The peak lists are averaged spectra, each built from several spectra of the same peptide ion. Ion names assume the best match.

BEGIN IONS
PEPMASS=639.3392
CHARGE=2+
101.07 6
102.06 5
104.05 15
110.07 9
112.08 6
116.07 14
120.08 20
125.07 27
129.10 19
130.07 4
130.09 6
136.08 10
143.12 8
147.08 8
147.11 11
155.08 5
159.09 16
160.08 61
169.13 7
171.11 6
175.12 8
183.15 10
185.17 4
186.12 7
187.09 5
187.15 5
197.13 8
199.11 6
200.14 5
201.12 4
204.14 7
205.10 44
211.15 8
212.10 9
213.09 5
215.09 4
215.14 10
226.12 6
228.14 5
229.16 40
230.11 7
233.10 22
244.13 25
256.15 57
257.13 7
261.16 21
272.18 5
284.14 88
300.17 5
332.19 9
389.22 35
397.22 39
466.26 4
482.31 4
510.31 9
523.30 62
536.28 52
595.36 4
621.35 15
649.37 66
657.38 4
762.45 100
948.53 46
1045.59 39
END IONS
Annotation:
ion	m/z
y1 +K	147.11
y2 +G	204.14
y3 +G	261.16
y4 +A	332.19
y5 +G	389.22
y6 +F	536.28
y7 +L	649.37
y8 +L	762.45
y9 +W	948.53
y10 +P	1045.59
y10^2	523.30
b2 +MT	233.10
y1-18	129.10
y1-17	130.09
y2-18	186.12
y3-17	244.13
y9-17^2	466.26
b2-18	215.09
a2	205.10
internal-TP-28	171.11
internal-TP	199.11
internal-PW-28	256.15
internal-WL-28	272.18
internal-PW	284.14
internal-WL	300.17
internal-PWL	397.22
internal-PWLL	510.31
internal-PWLLF	657.38
imm. M	104.05
imm. F	120.08
imm. W	159.09
Suggested sequence: MTPWLLFGAGGK
Reliability: 99%
Other contenders: none found
Calculated monoisotopic mass: 1276.6638 Da
Matched intensity: 71%
Order not shown by the fragments: M1-T2

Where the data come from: Sample: Escherichia coli. Spectra were acquired by HCD fragmentation.